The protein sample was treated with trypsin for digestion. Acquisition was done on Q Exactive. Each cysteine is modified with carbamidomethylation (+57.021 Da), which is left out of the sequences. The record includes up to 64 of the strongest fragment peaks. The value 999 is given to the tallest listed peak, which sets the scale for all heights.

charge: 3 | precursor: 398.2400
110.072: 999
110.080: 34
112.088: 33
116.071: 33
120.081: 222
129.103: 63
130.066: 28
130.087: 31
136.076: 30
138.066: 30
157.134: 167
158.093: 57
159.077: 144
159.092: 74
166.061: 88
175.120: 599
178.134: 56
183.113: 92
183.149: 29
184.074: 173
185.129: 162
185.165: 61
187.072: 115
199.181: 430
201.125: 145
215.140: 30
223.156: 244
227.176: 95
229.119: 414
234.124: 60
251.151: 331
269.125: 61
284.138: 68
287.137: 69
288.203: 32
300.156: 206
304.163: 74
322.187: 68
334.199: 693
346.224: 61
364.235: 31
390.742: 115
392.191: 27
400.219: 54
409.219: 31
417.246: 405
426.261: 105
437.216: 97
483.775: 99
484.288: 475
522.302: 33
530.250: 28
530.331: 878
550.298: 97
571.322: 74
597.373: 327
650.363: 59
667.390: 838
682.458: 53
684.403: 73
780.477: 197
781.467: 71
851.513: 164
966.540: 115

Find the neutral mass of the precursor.
1191.698 Da, obtained as 3 × (m/z − 1.00728).

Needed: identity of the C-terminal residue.
It is arginine (R).

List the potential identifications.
{"ILDALHLLER": "99%"}

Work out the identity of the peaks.
110.07 (H immonium); 530.33 (y4); 667.39 (y5); 334.20 (y5^2+); 175.12 (y1); 199.18 (a2); 229.12 (int(LD)); 417.25 (y3); 251.15 (int(LH)); 223.16 (int(LH-CO)); 300.16 (int(LDA)); 780.48 (y6); 157.13 (int(AL-CO)); 851.51 (y7); 185.13 (int(AL)); 201.13 (int(LD-CO)); 159.08 (int(DA-CO)); 187.07 (int(DA)); 966.54 (y8); 390.74 (y6^2+); 426.26 (y7^2+); 483.78 (y8^2+); 437.22 (int(DALH)); 227.18 (b2); 304.16 (y2); 287.14 (y2-NH3); 322.19 (int(ALH)); 650.36 (y5-NH3); 158.09 (y1-NH3); 400.22 (y3-NH3); 112.09 (R-NH3 immonium); 364.24 (int(LHL))

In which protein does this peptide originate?
ZW10 C-terminal helical domain-containing protein (NCU01278, V5ILM0), residues 154 to 163.

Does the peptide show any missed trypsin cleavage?
None present.